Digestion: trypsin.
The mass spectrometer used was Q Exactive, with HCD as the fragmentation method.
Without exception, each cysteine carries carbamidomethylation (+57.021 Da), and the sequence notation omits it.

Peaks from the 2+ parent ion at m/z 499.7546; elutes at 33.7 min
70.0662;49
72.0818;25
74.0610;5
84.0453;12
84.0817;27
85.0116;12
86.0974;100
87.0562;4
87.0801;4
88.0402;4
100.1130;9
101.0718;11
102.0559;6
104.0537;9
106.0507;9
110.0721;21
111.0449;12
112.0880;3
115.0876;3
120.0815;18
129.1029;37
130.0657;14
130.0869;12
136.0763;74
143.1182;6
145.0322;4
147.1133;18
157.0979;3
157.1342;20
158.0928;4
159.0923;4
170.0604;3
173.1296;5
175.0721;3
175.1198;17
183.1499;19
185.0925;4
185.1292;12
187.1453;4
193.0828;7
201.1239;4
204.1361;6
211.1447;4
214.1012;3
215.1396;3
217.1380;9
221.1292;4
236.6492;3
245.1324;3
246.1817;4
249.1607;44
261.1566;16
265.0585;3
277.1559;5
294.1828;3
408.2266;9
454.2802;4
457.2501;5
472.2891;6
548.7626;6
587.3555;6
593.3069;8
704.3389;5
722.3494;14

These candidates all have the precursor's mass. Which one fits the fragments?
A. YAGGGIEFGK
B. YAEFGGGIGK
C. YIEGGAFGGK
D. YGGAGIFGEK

YIEGGAFGGK, candidate C. Matches (b and y ions) = 2 for A, 2 for B, 7 for C and 1 for D.

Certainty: almost certain, 99%
Matched peaks: y1 = 147.1133; y2 = 204.1361; y3 = 261.1566; y4 = 408.2266; y7 = 593.3069; y8 = 722.3494; b2 = 277.1559; y1-H2O = 129.1029; y1-NH3 = 130.0869; y8-H2O = 704.3389; a2 = 249.1607; immonium E-H2O = 84.0453; immonium K-NH3 = 84.0817; immonium L/I = 86.0974; immonium E = 102.0559; immonium F = 120.0815; immonium Y = 136.0763